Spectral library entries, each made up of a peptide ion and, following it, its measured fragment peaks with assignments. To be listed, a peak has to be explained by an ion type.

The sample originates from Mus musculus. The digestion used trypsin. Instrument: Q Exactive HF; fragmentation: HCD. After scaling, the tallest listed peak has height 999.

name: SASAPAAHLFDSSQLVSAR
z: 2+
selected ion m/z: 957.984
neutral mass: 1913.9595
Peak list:
1598.823; 441 y15+,
1501.798; 254 y14+,
1430.741; 93 y13+,
1359.695; 728 y12+,
1222.640; 817 y11+,
1109.552; 999 y10+,
1068.519; 78 b11+,
962.484; 379 y9+,
847.462; 456 y8+,
806.409; 99 b9+,
799.914; 454 y15++,
693.337; 242 b8+,
680.359; 78 y12++,
675.321; 92 b8-H2O+,
490.280; 210 internal PAAHL,
432.259; 77 y4+,
396.188; 68 b5-H2O+,
377.195; 227 internal PAAH,
333.187; 238 y3+,
299.136; 285 b4-H2O+,
256.129; 71 internal SAP,
251.150; 163 internal HL,
246.108; 290 b3+,
240.135; 236 internal APA,
228.097; 343 b3-H2O+,
223.156; 81 internal HL-CO,
209.103; 76 internal AH,
175.119; 345 y1+,
169.097; 178 internal AP,
159.077; 282 b2+,
131.082; 111 a2+
Confidence: confident

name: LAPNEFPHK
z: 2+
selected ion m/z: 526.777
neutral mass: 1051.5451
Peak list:
868.428; 489 y7+,
771.374; 599 y6+,
754.348; 147 y6-NH3+,
753.364; 115 y6-H2O+,
722.323; 83 internal PNEFPH,
657.335; 219 y5+,
639.321; 109 y5-H2O+,
585.263; 37 internal PNEFP,
488.212; 158 internal PNEF,
434.717; 706 y7++,
426.201; 130 y7-NH3++,
425.711; 138 y7-H2O++,
391.160; 74 internal NEF,
381.223; 999 y3+,
363.212; 243 y3-H2O+,
341.145; 290 internal PNE,
284.171; 340 y2+,
266.161; 186 y2-H2O+,
244.092; 71 internal NE,
235.118; 570 internal PH,
212.102; 434 internal PN,
207.123; 113 internal PH-CO,
185.128; 218 b2+,
184.108; 118 internal PN-CO,
157.133; 559 a2+,
147.112; 561 y1+,
130.086; 366 y1-NH3+,
129.102; 708 y1-H2O+,
120.081; 163 immonium F
Confidence: confident